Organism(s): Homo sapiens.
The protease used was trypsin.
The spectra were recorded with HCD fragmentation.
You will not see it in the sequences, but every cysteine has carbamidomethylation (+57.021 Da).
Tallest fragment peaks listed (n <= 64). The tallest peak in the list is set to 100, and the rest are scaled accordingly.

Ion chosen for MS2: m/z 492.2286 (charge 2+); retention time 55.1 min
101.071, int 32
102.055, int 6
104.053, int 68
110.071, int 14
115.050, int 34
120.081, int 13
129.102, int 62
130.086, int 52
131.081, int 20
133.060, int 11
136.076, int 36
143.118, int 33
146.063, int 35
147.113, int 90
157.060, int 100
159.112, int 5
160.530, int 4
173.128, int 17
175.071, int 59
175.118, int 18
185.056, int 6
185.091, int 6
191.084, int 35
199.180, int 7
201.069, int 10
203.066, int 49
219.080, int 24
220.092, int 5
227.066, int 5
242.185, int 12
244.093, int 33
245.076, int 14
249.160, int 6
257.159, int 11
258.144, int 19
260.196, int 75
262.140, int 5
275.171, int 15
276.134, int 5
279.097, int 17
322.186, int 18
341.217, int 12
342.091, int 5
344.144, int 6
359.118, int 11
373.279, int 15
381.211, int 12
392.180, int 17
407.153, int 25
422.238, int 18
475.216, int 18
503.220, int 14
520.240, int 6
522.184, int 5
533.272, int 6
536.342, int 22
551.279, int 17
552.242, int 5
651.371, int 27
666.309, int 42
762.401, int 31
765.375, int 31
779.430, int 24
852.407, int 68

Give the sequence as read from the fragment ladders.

Precursor m/z = 492.2286, charge = 2+, neutral mass = 982.443 Da.

We read the y series from the C-terminus, starting from water plus a proton (19.018):
y1 147.113: +128.095 = K
y2 275.171: +128.058 = Q
y3 422.238: +147.067 = F
y4 551.279: +129.041 = E
y5 666.309: +115.030 = D
y6 765.375: +99.066 = V
y7 852.407: +87.032 = S
Mass difference, last y ion to MH+: 131.04 = M

Sequence matched: MSVDEFQK (theoretical mass 982.443 Da).

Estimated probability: 0.99
Peak labels: y1 147.11; y2 275.17; y3 422.24; y4 551.28; y5 666.31; y6 765.38; y7 852.41; b2 219.08; y1-H2O 129.10; y1-NH3 130.09; y2-H2O 257.16; y2-NH3 258.14; y4-H2O 533.27; b2-H2O 201.07; a2 191.08; int. VDE 344.14; immonium Q 101.07; immonium E 102.06; immonium M 104.05; immonium F 120.08